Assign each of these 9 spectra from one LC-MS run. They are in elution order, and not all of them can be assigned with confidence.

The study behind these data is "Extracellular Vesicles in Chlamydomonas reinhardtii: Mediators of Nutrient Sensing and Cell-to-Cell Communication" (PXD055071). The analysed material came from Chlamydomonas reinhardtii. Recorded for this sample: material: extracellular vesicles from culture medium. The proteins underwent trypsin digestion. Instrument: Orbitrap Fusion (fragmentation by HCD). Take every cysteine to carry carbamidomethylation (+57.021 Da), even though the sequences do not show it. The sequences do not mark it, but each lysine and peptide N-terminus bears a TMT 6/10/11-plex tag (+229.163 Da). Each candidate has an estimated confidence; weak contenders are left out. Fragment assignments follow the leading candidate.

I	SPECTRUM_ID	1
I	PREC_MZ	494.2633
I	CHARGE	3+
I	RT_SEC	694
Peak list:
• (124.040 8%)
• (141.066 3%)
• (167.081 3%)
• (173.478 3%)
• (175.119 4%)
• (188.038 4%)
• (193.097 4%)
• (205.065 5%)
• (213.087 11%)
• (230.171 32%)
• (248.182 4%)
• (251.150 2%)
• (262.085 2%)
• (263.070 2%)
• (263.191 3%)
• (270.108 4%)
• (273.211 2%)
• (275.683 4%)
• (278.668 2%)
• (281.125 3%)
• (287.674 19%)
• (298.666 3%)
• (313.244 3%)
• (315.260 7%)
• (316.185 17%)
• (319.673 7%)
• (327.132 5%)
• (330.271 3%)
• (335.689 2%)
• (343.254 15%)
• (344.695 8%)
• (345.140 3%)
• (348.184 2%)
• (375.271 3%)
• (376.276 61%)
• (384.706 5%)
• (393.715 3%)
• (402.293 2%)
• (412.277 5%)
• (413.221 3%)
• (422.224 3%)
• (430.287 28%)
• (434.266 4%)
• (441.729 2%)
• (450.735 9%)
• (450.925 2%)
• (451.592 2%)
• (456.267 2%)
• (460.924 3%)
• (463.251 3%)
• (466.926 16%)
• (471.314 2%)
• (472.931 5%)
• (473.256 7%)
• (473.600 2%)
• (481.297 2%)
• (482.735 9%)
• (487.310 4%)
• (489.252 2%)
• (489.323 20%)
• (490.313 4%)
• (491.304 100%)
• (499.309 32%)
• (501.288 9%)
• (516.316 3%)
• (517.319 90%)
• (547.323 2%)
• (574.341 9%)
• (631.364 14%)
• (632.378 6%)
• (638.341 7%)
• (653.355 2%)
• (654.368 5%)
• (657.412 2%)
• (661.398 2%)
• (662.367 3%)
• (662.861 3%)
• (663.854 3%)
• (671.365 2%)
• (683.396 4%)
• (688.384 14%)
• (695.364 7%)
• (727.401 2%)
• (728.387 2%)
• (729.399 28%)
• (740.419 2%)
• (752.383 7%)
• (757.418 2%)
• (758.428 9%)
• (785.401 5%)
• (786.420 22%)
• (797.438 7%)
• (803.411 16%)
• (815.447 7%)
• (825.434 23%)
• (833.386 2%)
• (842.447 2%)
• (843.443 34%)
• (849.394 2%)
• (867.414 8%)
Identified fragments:
- internal-GM(+15.99), 205.065
- internal-PN(+0.98), 213.087
- tag ion, 230.171
- internal-GGM(+15.99), 262.085
- internal-M(+15.99)D, 263.070
- internal-PN(+0.98)G, 270.108
- y(3)-CH4SO^2+, 287.674
- a(1), 315.260
- y(4)-CH4SO^2+, 316.185
- y(3)^2+, 319.673
- internal-PN(+0.98)GG, 327.132
- b(1), 343.254
- y(4)^2+, 348.184
- y(1), 376.276
- a(2), 402.293
- b(2)-H2O, 412.277
- b(2), 430.287
- y(7)-CH4SO^2+, 450.735
- prec-CH4SO^3+, 472.931
- y(7)^2+, 482.735
- a(3), 489.323
- y(2), 491.304
- b(3)-H2O, 499.309
- b(3), 517.319
- y(3)-CH4SO, 574.341
- y(4)-CH4SO, 631.364
- y(3), 638.341
- y(5)-CH4SO, 688.384
- y(4), 695.364
- b(5), 729.399
- y(5), 752.383
- a(6), 758.428
- b(6), 786.420
- y(6)-CH4SO, 803.411
- a(7), 815.447
- b(7)-H2O, 825.434
- b(7), 843.443
- y(6)-H2O, 849.394
- y(6), 867.414
Peptide call: LSSPN(+0.98)GGM(+15.99)DK
Confidence in the match: confident, 98%
Lower-ranked matches: n/a

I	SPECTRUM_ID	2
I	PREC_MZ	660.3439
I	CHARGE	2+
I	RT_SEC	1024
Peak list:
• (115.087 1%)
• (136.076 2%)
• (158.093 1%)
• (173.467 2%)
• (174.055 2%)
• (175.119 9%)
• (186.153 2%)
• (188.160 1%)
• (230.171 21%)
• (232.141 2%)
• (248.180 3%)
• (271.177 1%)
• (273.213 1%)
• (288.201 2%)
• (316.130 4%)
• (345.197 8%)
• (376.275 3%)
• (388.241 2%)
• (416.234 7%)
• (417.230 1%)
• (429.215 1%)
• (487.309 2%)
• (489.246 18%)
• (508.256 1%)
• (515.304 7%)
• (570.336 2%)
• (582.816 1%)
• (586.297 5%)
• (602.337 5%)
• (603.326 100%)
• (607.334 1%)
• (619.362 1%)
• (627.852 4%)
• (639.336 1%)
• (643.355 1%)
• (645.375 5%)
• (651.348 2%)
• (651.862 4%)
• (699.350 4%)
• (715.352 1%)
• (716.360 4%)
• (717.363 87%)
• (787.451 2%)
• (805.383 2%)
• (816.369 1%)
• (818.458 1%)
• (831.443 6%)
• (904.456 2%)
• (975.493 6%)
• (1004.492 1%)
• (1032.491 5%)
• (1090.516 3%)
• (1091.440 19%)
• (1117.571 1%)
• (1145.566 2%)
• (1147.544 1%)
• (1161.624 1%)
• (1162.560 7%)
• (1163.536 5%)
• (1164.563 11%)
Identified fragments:
- y(1)-NH3, 158.093
- y(1), 175.119
- tag ion, 230.171
- y(2)-NH3, 271.177
- y(2), 288.201
- internal-PW(+31.99), 316.130
- b(1), 345.197
- a(2), 388.241
- b(2), 416.234
- internal-PW(+31.99)I, 429.215
- a(3), 487.309
- y(3)-NH3, 489.246
- b(3), 515.304
- y(4)-NH3, 586.297
- b(4), 602.337
- y(4), 603.326
- prec-H2O^2+, 651.348
- b(5)-H2O, 699.350
- b(5), 717.363
- y(6), 805.383
- y(7), 904.456
- y(8), 975.493
- a(7), 1004.492
- b(7), 1032.491
- a(8), 1117.571
- b(8), 1145.566
Peptide call: DAVSDPW(+31.99)IR
Confidence in the match: probable, 90%
Lower-ranked matches: n/a

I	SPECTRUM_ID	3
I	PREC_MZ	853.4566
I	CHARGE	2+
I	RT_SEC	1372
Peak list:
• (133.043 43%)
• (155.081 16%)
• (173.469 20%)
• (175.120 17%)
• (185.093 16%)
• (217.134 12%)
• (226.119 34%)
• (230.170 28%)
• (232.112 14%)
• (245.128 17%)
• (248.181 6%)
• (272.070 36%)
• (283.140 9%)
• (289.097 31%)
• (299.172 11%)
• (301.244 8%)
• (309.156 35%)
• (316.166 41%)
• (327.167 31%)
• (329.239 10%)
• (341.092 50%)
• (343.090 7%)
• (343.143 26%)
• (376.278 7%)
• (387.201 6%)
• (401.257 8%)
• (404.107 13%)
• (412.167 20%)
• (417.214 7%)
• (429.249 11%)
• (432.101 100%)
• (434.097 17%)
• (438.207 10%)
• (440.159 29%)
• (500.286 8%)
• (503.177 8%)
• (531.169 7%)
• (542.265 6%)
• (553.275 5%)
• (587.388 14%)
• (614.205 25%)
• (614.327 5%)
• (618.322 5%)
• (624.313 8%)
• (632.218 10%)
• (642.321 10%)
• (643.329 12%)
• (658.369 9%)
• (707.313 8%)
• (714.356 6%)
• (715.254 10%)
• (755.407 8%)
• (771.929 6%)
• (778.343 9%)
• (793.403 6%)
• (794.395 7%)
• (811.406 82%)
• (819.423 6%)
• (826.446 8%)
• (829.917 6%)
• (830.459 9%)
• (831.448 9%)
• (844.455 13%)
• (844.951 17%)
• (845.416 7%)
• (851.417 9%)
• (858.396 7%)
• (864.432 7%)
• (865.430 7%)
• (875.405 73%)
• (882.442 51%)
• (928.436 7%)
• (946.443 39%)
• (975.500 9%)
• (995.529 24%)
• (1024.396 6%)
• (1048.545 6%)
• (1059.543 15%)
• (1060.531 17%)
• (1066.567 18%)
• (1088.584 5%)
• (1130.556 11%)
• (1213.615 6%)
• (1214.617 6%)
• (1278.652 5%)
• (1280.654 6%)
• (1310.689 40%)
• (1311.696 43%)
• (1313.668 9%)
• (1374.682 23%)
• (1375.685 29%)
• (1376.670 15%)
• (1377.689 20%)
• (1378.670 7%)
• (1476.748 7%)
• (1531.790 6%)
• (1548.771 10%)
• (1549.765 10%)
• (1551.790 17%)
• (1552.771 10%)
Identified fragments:
- y(1), 175.120
- tag ion, 230.170
- a(1), 301.244
- b(1), 329.239
- y(5), 618.322
- b(5), 658.369
- y(7), 830.459
- prec-H2O^2+, 844.455
- prec-NH3^2+, 844.951
- b(7), 975.500
- y(8), 1048.545
- b(8), 1088.584
- y(12), 1377.689
- b(12), 1531.790
Peptide call: VGTGNW(+31.99)VITLNDR
Confidence in the match: unlikely, 25%
Lower-ranked matches: n/a

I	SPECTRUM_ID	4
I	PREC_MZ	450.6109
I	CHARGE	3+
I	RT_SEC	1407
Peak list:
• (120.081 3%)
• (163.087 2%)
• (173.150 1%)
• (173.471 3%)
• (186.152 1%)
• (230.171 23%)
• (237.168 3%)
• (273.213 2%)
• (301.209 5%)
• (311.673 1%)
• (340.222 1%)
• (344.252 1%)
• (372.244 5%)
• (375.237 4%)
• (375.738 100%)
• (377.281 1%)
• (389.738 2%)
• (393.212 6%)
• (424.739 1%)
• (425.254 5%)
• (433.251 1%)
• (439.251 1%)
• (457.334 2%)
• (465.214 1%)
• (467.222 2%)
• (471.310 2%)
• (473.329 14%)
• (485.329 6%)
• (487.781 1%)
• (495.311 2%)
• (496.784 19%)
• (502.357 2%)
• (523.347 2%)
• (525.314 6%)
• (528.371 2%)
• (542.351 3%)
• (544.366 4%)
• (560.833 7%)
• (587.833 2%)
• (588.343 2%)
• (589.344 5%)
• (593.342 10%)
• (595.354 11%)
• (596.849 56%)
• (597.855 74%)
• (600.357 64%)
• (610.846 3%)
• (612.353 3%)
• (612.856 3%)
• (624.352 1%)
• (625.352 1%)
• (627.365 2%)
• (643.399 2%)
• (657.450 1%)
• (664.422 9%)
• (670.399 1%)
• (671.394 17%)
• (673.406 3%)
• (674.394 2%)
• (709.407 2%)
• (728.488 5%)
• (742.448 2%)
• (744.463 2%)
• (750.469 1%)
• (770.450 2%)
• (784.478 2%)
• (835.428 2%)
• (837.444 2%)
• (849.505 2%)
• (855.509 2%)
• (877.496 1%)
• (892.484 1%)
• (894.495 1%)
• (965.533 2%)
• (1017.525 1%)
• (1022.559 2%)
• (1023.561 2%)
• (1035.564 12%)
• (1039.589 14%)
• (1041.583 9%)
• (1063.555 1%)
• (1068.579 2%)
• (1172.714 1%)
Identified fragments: none made
Peptide call: not identified

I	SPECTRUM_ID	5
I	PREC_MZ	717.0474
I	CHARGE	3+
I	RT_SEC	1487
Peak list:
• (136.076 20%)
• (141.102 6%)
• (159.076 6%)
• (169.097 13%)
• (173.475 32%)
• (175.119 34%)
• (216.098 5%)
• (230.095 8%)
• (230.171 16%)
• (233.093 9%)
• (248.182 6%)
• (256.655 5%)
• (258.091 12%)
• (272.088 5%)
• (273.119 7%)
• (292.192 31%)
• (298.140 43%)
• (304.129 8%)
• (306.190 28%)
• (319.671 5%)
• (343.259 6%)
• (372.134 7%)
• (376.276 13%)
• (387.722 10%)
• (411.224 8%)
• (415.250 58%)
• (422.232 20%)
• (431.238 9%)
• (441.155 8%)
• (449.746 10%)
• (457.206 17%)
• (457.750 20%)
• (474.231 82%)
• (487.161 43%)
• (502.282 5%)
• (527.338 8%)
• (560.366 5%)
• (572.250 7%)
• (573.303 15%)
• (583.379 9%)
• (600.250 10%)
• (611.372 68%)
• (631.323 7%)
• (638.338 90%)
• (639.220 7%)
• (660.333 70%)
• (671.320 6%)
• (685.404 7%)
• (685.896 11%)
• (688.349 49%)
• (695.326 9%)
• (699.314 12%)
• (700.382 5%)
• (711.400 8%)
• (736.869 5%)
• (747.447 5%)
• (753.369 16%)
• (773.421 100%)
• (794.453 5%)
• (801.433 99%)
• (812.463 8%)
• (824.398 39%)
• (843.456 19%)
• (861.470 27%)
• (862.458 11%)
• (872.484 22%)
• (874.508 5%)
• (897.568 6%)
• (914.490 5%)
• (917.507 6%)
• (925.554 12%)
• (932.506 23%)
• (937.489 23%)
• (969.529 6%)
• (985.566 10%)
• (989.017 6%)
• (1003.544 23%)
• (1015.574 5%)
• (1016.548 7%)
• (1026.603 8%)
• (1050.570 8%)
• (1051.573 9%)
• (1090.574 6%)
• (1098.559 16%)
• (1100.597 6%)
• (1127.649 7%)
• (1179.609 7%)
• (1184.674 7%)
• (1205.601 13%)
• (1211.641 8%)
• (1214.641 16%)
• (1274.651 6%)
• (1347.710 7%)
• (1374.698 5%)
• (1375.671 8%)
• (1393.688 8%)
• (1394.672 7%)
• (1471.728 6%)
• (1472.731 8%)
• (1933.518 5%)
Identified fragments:
- y(1), 175.119
- internal-SAG, 216.098
- tag ion, 230.171
- internal-PAE, 298.140
- y(6)^2+, 319.671
- internal-LPAE, 411.224
- b(4), 502.282
- b(5), 631.323
- y(6), 638.338
- b(6), 688.349
- y(7), 753.369
- b(7), 801.433
- y(8), 824.398
- y(9), 937.489
- b(9), 969.529
- y(10), 1050.570
- y(10) isotope, 1051.573
- b(10), 1098.559
- y(11), 1179.609
- b(11), 1211.641
- y(13), 1347.710
Peptide call: GSAGEGLPAELLADPASHAR selected as M+1
Confidence in the match: confident, 99%
Lower-ranked matches: n/a

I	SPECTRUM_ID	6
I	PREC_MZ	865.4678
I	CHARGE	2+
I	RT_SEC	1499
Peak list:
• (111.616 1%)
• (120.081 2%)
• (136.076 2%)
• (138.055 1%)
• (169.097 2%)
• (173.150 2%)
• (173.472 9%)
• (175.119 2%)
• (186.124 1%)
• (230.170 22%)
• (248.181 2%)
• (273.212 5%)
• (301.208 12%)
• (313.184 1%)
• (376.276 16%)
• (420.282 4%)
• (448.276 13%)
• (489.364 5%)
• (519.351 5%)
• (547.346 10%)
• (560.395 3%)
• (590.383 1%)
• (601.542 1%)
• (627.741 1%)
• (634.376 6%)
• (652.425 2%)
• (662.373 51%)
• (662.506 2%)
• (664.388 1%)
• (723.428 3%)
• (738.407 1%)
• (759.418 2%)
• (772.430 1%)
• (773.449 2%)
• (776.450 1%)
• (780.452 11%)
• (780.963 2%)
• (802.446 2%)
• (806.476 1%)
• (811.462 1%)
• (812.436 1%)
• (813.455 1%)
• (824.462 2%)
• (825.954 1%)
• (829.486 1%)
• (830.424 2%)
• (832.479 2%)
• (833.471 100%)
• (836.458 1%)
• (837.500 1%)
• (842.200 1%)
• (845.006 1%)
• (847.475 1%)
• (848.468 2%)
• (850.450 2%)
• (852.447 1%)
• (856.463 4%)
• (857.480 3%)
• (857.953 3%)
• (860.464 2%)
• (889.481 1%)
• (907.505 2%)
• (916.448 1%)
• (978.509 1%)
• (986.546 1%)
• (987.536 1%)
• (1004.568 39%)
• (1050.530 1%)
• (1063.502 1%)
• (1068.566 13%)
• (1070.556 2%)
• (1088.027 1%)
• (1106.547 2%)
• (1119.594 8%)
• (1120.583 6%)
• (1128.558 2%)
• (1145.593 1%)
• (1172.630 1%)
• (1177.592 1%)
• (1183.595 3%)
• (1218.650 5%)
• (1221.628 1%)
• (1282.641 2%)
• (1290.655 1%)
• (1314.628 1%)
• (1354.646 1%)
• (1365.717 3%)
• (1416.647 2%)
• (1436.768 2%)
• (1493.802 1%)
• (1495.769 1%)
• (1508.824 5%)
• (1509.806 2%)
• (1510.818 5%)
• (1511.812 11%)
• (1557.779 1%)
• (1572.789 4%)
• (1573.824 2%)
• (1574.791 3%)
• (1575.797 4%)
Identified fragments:
- imm. F, 120.081
- tag ion, 230.170
- a(1), 273.212
- b(1), 301.208
- y(1), 376.276
- a(2), 420.282
- b(2), 448.276
- y(2), 489.364
- a(3), 519.351
- b(3), 547.346
- y(3), 560.395
- a(4), 634.376
- b(4), 662.373
- y(4), 723.428
- b(5), 759.418
- a(6), 832.479
- prec-CH4SO^2+, 833.471
- prec-H2O^2+, 856.463
- b(6), 860.464
- y(7)-CH4SO, 1004.568
- y(7), 1068.566
- b(8)-CH4SO, 1106.547
- y(8)-CH4SO, 1119.594
- y(8), 1183.595
- y(9), 1282.641
- b(10)-CH4SO, 1290.655
- b(10), 1354.646
Peptide call: AFVDPTM(+15.99)M(+31.99)ALK
Confidence in the match: probable, 90%
Lower-ranked matches: n/a

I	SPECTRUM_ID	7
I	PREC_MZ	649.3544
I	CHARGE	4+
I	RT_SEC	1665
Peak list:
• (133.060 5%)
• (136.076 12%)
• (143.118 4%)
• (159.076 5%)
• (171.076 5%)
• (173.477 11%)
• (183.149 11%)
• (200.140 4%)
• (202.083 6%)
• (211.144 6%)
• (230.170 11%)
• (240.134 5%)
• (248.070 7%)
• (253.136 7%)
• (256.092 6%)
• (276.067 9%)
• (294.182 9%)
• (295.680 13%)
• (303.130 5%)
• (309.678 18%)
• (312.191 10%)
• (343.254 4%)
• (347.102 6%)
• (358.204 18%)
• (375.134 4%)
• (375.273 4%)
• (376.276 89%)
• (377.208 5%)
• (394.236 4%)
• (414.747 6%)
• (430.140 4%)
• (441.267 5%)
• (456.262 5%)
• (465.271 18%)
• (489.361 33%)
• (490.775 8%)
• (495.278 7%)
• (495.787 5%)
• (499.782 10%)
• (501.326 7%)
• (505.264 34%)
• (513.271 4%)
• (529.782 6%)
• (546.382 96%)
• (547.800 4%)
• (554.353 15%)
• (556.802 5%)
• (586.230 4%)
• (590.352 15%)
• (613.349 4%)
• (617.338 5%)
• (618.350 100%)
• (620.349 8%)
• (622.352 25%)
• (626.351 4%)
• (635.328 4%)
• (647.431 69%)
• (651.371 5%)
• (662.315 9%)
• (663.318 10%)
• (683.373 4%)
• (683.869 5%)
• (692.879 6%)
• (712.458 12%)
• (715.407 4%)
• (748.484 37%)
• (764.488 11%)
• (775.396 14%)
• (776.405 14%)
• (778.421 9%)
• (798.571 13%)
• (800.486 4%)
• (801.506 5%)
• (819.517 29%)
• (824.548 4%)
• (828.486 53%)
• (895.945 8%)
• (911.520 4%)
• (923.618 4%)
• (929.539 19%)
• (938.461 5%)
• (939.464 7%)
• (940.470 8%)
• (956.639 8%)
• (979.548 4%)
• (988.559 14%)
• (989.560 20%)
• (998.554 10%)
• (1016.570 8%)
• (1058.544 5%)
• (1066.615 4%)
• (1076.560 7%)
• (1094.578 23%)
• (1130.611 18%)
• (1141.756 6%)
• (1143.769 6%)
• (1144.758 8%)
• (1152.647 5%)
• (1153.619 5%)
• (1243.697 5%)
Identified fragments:
- internal-GT, 159.076
- internal-LP-CO, 183.149
- internal-SN, 202.083
- internal-LP, 211.144
- tag ion, 230.170
- internal-N(+0.98)C-CO, 248.070
- internal-N(+0.98)C, 276.067
- internal-PLT-H2O, 294.182
- internal-TSN, 303.130
- internal-PLT, 312.191
- internal-N(+0.98)CA, 347.102
- internal-VN(+0.98)C, 375.134
- y(1), 376.276
- b(1), 377.208
- b(2)-CH4SO, 441.267
- y(2), 489.361
- b(2), 505.264
- internal-PLTSN, 513.271
- y(3), 546.382
- b(3)-CH4SO, 554.353
- a(3), 590.352
- b(3), 618.350
- internal-PLTSNL, 626.351
- y(4), 647.431
- b(4), 715.407
- y(5), 748.484
- b(5)-CH4SO, 764.488
- y(6)-H2O, 801.506
- y(6), 819.517
- b(5), 828.486
- b(6)-H2O, 911.520
- b(6), 929.539
- y(7), 979.548
- b(7)-H2O, 998.554
- b(7), 1016.570
- b(8)-CH4SO, 1066.615
- y(8)-H2O, 1076.560
- y(8), 1094.578
- b(8), 1130.611
- b(9), 1243.697
Peptide call: M(+15.99)QLPLTSNLGTVN(+0.98)CATTGIK
Confidence in the match: confident, 98%
Lower-ranked matches: n/a

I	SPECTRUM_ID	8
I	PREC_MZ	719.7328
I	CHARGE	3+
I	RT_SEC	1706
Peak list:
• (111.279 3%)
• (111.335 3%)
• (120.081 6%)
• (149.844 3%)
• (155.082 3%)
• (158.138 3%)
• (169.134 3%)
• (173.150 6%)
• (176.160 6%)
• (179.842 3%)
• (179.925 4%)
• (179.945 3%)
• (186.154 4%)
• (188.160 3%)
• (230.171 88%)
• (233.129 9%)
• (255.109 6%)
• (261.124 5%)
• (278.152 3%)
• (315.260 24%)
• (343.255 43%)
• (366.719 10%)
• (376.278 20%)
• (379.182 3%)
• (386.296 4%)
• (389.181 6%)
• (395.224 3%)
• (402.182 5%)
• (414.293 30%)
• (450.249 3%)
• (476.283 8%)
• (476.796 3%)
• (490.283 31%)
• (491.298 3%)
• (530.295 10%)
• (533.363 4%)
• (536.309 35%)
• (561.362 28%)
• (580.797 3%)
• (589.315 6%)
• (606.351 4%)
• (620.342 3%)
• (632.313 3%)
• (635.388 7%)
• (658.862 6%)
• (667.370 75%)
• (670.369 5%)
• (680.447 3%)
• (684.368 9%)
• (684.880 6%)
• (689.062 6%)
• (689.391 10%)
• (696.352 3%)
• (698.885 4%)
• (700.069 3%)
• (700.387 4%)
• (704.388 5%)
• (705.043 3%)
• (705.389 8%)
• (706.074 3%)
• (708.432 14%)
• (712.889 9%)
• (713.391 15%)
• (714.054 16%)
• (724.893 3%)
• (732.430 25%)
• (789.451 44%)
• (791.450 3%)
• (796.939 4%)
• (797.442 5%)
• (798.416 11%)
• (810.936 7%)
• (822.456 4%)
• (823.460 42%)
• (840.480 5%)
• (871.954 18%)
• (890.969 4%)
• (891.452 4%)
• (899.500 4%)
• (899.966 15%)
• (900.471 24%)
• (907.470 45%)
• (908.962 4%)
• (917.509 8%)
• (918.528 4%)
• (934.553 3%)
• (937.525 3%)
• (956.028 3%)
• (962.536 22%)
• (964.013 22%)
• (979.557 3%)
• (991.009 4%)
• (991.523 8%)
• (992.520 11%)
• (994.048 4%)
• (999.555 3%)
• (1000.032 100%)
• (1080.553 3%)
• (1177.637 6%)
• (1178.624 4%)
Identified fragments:
- imm. F, 120.081
- internal-GP, 155.082
- tag ion, 230.171
- internal-PY-CO, 233.129
- internal-PY, 261.124
- a(1), 315.260
- b(1), 343.255
- y(4)^2+, 366.719
- y(1), 376.278
- a(2), 386.296
- internal-PYQ, 389.181
- b(2), 414.293
- b(6)^2+, 490.283
- b(7)-NH3^2+, 530.295
- a(3), 533.363
- y(2), 536.309
- b(3), 561.362
- y(8)^2+, 589.315
- b(8)^2+, 620.342
- y(9)-NH3^2+, 658.862
- y(9)^2+, 667.370
- b(9)^2+, 684.368
- b(4), 708.432
- b(10)^2+, 712.889
- prec-H2O^3+, 713.391
- y(4), 732.430
- y(5), 789.451
- y(11)^2+, 798.416
- b(12)^2+, 810.936
- b(5), 823.460
- y(12)^2+, 871.954
- y(13)^2+, 907.470
- y(6), 917.509
- b(6)-NH3, 962.536
- b(6), 979.557
- y(8), 1177.637
Peptide call: LAFFDRPYQGPVCK selected as M+1
Confidence in the match: confident, 99%
Lower-ranked matches: n/a

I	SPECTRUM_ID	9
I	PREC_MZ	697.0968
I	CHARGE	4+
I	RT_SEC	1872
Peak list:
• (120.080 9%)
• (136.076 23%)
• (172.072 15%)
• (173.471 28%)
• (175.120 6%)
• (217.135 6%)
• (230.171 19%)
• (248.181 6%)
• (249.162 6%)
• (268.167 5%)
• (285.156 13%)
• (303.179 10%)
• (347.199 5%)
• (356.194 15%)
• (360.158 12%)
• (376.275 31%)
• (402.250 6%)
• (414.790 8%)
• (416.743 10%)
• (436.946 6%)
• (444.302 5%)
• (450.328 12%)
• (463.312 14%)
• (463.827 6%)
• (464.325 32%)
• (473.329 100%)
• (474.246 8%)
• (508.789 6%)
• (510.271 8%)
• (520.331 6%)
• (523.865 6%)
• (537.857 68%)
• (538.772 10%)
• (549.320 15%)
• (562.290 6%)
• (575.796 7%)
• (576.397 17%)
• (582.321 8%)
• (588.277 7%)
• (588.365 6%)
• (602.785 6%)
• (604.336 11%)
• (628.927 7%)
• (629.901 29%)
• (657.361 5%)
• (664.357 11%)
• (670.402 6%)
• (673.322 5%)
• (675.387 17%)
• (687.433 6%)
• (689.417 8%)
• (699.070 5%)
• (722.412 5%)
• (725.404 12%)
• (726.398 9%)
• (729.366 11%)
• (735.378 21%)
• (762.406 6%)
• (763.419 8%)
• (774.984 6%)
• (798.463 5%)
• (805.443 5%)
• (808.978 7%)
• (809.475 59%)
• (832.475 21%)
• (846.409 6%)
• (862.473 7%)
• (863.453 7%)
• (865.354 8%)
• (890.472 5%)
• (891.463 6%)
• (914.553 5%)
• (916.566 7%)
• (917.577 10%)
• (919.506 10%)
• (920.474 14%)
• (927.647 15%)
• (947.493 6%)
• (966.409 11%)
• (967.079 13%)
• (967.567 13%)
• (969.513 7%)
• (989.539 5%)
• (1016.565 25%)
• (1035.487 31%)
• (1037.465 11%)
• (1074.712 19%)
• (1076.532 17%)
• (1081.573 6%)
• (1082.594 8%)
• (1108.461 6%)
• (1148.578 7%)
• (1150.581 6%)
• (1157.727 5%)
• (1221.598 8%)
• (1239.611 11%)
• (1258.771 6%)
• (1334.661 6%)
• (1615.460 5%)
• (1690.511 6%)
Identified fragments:
- imm. F, 120.080
- imm. Y, 136.076
- y(1), 175.120
- tag ion, 230.171
- y(3), 303.179
- y(4), 402.250
- b(2), 444.302
- y(5), 549.320
- b(3), 604.336
- b(4)-H2O, 657.361
- y(6), 664.357
- b(4), 675.387
- y(7), 735.378
- b(5), 762.406
- y(8)-NH3, 846.409
- a(6), 862.473
- y(8), 863.453
- b(6), 890.472
- y(9), 920.474
- b(7), 947.493
- y(10), 1035.487
- b(8), 1076.532
- y(11), 1148.578
- b(9)-H2O, 1221.598
- b(9), 1239.611
- b(10)-H2O, 1334.661
Peptide call: TICASQGEYIVDALN(+0.98)GQADFVGAR
Confidence in the match: probable, 90%
Lower-ranked matches: n/a